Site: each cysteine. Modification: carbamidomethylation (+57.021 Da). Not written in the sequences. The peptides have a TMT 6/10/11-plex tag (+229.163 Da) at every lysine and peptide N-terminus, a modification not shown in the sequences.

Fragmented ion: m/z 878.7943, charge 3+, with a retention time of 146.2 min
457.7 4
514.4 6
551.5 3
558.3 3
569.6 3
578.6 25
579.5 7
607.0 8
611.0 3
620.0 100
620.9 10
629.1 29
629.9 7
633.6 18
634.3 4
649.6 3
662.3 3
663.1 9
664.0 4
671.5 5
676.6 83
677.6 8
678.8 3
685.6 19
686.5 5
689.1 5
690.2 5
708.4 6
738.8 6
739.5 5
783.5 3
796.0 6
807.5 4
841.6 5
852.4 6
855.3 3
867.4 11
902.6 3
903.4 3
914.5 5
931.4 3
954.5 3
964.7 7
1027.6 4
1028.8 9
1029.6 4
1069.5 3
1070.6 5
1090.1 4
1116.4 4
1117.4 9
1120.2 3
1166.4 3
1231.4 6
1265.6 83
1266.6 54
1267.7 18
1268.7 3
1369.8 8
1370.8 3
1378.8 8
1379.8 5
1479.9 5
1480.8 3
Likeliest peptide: AIHTFDLQTLPVDFVECLMR
ID confidence: near certain
Close rivals: -
PTMs: only the fixed ones; Molecular formula: C116[13C]4H189N28[15N]O33S2; Calculated monoisotopic mass: 2633.3549 Da; Error: +2.4 ppm; Share of listed intensity explained: 69%; Source protein: Formin-like protein 3 (FMNL3, Q8IVF7); Taxon: Homo sapiens; Residues whose order the peaks leave open: A1-H3, T4-L7, P11-V12, C17-R20
Assigned peaks:
m/z 620.0: b9-H2O++
m/z 676.6: b10-H2O++
m/z 1265.6: y10
m/z 1266.6: y10 isotope
m/z 629.1: b9++
m/z 578.6: b8++
m/z 685.6: b10++
m/z 633.6: y10++
m/z 1028.8: b16++
m/z 1369.8: b10
m/z 1378.8: y11
m/z 708.4: y5
m/z 514.4: b7++
m/z 1479.9: y12
m/z 1379.8: y11 isotope
m/z 807.5: y6
m/z 1027.6: b7
m/z 551.5: b3
m/z 954.5: y7
m/z 1069.5: y8
m/z 783.5: b12++
m/z 1370.8: b10 isotope
m/z 1480.8: y12 isotope

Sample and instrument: The sample derives from Homo sapiens. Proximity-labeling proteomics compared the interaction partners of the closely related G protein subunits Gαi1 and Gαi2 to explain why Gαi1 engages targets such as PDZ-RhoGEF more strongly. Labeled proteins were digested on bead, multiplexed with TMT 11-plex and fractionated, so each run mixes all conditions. Peptides were generated by digestion with trypsin. Fragmentation: CID; instrument: Orbitrap Fusion. Fragments were measured at unit resolution, so match them within 0.5 m/z.